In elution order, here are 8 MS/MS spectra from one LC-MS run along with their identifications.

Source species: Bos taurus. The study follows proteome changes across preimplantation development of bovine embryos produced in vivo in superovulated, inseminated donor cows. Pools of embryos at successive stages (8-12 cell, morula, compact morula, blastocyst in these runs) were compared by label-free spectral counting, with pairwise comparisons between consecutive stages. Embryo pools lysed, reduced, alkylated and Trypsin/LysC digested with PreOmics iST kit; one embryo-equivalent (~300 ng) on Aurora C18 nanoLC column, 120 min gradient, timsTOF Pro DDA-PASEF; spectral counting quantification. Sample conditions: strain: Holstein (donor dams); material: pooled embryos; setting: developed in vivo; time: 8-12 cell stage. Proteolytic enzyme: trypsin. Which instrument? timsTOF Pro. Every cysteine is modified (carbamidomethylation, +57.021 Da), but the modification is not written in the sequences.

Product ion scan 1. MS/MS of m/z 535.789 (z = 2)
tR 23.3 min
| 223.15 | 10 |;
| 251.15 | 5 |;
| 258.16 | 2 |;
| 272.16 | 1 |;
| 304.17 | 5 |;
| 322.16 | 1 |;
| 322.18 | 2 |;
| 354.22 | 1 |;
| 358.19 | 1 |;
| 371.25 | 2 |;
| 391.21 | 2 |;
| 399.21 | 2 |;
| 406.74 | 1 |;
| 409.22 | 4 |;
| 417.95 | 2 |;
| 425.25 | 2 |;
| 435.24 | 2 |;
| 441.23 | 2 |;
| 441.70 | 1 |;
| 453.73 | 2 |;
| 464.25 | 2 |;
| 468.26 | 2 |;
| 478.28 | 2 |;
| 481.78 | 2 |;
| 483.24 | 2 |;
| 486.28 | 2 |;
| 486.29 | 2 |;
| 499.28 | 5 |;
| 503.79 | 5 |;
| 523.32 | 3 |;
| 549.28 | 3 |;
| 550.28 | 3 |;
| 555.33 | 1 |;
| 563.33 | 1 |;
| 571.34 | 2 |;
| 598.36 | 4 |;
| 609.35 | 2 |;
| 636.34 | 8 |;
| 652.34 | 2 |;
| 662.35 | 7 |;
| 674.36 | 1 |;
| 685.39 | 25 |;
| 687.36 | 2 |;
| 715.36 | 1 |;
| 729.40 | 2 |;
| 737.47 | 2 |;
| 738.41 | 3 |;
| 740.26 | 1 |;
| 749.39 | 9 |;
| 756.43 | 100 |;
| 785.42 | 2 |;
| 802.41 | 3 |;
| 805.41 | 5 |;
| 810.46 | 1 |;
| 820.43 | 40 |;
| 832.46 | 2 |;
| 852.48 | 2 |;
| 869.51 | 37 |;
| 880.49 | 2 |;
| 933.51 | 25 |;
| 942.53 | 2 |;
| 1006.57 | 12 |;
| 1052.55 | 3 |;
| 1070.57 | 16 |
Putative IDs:
#1 HLASLNLM[Oxidation]R - 99%
Fragment matches: 756.43 y7-CH4SO, 820.43 y7, 869.51 y8-CH4SO, 933.51 y8, 685.39 y6-CH4SO, 1070.57 prec, 223.15 a2, 749.39 y6, 636.34 b6, 662.35 y5, 251.15 b2, 503.79 prec-CH4SO++, 304.17 b3-H2O, 598.36 y5-CH4SO, 409.22 b4, 802.41 y7-H2O, 549.28 y4, 391.21 b4-H2O, 435.24 y3, 322.18 b3, 832.46 b8-CH4SO, 272.16 internal-LAS, 322.16 y2

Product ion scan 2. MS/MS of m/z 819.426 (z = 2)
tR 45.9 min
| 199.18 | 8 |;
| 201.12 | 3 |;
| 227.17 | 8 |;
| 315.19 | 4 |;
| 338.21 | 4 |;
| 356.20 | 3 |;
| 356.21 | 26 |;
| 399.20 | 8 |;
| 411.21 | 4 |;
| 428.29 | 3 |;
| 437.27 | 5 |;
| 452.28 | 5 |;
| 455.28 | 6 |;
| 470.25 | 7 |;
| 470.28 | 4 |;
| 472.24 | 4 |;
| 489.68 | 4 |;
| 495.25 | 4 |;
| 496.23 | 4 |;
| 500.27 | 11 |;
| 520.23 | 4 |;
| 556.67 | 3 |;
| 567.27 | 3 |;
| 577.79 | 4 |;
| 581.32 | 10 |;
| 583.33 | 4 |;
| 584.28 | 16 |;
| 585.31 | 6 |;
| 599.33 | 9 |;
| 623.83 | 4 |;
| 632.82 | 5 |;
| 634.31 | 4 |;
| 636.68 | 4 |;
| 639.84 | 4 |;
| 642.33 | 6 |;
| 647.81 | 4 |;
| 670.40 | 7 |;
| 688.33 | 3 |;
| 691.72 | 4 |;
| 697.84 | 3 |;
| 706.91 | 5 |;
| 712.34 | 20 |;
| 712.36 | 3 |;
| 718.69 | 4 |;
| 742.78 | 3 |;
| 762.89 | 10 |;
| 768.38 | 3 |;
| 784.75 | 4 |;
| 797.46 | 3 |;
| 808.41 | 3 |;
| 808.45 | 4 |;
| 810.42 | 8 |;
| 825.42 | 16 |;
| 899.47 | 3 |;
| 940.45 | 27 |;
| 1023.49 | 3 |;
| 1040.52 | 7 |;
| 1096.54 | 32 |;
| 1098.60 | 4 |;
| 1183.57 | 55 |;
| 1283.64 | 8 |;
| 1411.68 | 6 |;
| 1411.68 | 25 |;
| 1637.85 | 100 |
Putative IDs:
#1 ILEVSGVDLQNASHR - 99%
Fragment matches: 1637.85 prec, 1183.57 y11, 1096.54 y10, 940.45 y8, 356.21 b3, 1411.68 y13, 712.34 y6, 825.42 y7, 584.28 y5, 762.89 y14++, 581.32 b6-H2O, 599.33 b6, 199.18 a2, 227.17 b2, 810.42 prec-H2O++, 399.20 y3, 470.25 y4, 455.28 b4, 632.82 y12-H2O++, 437.27 b4-H2O, 338.21 b3-H2O, 567.27 y5-NH3, 697.84 y13-NH3++, 808.41 y7-NH3

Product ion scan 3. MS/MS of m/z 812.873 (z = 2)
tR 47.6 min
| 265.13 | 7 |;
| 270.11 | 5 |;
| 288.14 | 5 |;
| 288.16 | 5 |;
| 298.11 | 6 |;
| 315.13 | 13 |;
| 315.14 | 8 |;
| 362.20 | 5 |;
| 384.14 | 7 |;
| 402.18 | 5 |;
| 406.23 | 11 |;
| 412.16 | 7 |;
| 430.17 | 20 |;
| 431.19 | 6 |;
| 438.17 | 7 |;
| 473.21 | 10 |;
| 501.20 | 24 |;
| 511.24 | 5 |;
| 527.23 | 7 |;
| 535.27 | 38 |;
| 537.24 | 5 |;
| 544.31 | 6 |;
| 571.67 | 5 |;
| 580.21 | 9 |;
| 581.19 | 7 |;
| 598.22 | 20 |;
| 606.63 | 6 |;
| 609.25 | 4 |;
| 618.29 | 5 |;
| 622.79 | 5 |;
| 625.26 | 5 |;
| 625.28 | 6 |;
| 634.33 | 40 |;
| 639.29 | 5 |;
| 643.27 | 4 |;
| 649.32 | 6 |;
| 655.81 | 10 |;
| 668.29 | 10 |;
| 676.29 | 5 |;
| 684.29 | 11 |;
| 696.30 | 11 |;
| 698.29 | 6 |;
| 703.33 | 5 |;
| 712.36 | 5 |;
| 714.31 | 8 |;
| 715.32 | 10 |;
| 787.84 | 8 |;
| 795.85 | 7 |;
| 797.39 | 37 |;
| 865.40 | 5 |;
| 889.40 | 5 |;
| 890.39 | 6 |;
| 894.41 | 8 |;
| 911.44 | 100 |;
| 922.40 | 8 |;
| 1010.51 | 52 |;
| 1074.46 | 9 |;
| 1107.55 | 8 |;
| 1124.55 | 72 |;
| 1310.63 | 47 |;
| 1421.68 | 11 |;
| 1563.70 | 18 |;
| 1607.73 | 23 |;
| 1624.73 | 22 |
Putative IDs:
#1 ADQWNVNYVETSAK - 99%
Fragment matches: 911.44 y8, 1124.55 y10, 1010.51 y9, 1310.63 y11, 634.33 y6, 535.27 y5, 797.39 y7, 501.20 b4, 598.22 b5-NH3, 315.13 b3, 406.23 y4, 1421.68 y12-NH3, 696.30 b6-H2O, 473.21 a4, 655.81 y11++, 714.31 b6, 315.14 internal-QW, 894.41 y8-NH3, 288.16 y3-NH3

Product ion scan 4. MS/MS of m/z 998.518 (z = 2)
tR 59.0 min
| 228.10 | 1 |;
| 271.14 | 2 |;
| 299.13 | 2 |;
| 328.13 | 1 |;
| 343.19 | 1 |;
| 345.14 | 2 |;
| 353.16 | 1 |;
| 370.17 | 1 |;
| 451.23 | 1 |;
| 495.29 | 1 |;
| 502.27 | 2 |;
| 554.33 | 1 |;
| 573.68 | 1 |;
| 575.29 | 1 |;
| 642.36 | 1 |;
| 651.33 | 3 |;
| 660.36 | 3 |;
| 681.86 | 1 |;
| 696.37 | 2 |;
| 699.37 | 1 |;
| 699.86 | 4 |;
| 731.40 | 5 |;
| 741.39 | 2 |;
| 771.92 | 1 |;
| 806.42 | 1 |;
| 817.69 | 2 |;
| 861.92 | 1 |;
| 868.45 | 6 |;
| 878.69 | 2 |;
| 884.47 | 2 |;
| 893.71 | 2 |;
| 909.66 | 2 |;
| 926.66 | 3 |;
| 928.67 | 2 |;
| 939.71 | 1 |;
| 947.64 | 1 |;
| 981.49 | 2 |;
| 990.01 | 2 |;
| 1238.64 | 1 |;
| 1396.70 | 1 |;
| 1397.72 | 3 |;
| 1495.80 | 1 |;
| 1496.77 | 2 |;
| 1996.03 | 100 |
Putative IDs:
#1 ASASAIVSAQELHAGLSEVR - 90%
Fragment matches: 868.45 y8, 660.36 y6, 299.13 b4-H2O, 990.01 prec-NH3++, 1396.70 y13, 861.92 b18++

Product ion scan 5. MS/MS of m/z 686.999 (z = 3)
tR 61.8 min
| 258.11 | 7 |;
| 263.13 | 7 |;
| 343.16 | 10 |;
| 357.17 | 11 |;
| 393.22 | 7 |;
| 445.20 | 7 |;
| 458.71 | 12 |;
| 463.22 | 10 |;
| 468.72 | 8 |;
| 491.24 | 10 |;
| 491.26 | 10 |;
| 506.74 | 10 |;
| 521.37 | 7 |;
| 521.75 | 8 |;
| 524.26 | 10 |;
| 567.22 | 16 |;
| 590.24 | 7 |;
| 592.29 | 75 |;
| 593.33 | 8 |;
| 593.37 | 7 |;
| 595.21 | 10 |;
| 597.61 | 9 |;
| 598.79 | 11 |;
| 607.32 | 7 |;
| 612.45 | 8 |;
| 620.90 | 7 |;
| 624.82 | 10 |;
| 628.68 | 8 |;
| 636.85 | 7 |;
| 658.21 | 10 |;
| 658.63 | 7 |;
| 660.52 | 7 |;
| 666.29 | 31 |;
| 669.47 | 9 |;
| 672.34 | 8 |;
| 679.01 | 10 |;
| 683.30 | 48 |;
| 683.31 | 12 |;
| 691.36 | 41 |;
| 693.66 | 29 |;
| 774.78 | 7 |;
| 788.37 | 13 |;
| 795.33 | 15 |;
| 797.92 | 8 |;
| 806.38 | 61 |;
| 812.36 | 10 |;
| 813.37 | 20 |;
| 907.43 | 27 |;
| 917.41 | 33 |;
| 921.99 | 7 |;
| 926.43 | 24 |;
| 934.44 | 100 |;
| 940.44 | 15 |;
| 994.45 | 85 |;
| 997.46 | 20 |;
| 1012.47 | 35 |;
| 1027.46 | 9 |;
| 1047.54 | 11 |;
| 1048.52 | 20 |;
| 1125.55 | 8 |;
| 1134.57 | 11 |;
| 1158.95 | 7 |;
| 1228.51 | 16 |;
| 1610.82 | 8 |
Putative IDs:
#1 EPNPM[Oxidation]VQLSIQDVTQESK - 90%
Fragment matches: 934.44 y8, 994.45 b9-H2O, 592.29 y5, 806.38 y7, 691.36 y6, 1012.47 b9, 917.41 y8-NH3, 666.29 b6-H2O, 907.43 b8-H2O, 567.22 b5-H2O, 795.33 b7-NH3, 788.37 y7-H2O, 458.71 y8-H2O++, 683.31 internal-PNPM[Oxidation]VQ, 1047.54 y9, 1134.57 y10, 357.17 internal-IQD, 524.26 y9++, 343.16 internal-QDV, 812.36 b7, 491.24 y4, 1125.55 b10

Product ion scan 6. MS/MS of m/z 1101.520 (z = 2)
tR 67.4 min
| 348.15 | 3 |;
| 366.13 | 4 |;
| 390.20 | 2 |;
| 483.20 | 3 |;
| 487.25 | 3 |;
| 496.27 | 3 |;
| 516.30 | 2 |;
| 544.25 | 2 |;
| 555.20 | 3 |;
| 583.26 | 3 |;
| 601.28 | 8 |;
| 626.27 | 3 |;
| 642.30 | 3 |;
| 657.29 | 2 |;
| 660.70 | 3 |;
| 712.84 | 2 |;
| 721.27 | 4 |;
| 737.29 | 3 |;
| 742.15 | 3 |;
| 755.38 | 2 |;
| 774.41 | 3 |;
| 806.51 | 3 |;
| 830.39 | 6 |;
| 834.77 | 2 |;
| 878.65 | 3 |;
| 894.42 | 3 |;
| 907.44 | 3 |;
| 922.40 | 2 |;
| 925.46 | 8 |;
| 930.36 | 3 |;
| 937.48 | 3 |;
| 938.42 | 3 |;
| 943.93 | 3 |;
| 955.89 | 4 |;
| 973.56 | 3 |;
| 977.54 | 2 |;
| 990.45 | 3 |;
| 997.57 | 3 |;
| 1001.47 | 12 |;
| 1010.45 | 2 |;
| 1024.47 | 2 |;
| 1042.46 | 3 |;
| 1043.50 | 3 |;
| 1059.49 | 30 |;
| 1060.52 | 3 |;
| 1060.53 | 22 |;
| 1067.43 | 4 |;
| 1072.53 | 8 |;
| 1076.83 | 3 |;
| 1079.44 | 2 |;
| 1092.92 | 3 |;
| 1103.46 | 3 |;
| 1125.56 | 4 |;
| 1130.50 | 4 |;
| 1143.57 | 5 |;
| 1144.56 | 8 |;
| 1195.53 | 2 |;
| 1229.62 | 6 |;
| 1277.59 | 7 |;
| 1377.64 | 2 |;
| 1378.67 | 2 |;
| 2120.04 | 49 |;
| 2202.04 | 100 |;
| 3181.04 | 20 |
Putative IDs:
#1 TVVDEGPQVFAPLSEENENK - 90%
Fragment matches: 2202.04 prec, 1059.49 y9, 1001.47 y18++, 601.28 b6, 925.46 b9, 1072.53 b10, 1277.59 y11, 1143.57 b11, 1125.56 b11-H2O, 1042.46 y9-NH3, 907.44 b9-H2O, 583.26 b6-H2O, 894.42 y16++, 390.20 y3, 544.25 b5

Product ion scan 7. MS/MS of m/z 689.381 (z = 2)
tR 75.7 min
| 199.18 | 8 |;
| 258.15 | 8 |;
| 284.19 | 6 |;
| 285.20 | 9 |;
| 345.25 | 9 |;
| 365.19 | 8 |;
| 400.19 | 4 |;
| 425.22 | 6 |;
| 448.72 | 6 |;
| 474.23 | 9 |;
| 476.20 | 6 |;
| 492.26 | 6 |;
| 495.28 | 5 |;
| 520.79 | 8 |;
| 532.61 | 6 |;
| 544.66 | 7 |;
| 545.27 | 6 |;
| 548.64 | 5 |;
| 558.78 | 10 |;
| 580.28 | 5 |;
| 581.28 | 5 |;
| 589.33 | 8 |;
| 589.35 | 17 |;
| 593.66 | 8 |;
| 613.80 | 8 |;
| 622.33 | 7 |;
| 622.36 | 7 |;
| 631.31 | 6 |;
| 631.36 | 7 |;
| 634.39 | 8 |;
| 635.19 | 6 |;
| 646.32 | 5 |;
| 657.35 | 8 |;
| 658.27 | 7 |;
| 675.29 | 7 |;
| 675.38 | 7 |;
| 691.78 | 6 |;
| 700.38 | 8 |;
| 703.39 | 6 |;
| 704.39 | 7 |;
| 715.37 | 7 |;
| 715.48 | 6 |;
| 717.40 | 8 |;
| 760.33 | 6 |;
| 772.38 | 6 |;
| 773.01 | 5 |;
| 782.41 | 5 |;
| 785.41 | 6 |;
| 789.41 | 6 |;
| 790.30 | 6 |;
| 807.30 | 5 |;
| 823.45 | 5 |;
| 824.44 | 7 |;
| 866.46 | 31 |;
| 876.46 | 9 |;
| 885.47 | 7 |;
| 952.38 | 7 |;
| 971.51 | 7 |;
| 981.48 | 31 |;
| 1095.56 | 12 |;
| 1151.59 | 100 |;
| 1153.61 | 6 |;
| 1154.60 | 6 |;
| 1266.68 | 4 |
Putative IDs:
#1 ILGLDYNIISEK - 99%
Fragment matches: 1151.59 y10, 981.48 y8, 866.46 y7, 589.35 y5, 258.15 y2-H2O, 657.35 b6-H2O, 199.18 a2, 885.47 b8-NH3, 675.38 b6, 772.38 b7-NH3, 284.19 b3, 789.41 b7, 425.22 y7-NH3++, 703.39 y6

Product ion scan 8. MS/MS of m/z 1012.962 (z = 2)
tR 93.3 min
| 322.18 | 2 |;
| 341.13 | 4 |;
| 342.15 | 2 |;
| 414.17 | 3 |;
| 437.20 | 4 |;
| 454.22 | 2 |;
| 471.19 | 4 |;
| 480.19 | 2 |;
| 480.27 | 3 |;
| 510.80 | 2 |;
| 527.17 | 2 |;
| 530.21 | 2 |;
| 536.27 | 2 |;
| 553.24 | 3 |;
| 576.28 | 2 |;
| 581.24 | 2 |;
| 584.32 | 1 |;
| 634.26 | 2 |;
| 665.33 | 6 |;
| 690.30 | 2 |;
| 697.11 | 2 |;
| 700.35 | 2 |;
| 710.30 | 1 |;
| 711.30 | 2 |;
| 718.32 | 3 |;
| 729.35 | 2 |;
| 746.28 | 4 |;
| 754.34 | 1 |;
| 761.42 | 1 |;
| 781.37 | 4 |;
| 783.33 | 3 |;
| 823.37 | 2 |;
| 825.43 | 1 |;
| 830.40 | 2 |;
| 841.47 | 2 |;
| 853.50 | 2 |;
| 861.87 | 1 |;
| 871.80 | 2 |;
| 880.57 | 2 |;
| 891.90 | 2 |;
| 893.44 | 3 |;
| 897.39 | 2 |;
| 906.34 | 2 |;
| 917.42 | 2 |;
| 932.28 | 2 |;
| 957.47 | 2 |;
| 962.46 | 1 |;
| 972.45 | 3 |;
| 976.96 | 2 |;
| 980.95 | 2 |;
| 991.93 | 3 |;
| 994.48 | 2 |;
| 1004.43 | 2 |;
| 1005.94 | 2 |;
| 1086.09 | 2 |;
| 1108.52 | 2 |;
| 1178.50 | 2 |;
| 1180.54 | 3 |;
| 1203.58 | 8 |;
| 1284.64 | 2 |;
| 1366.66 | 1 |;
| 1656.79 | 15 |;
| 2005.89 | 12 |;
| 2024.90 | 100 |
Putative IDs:
#1 EHFGGAM[Oxidation]VWTLDLDDFR - 90%
Fragment matches: 665.33 y5, 471.19 b4, 746.28 b7, 437.20 y3, 414.17 b3, 1180.54 y9, 893.44 y7, 581.24 b6-H2O, 1004.43 prec-NH3++, 322.18 y2, 994.48 y8, 980.95 prec-CH4SO++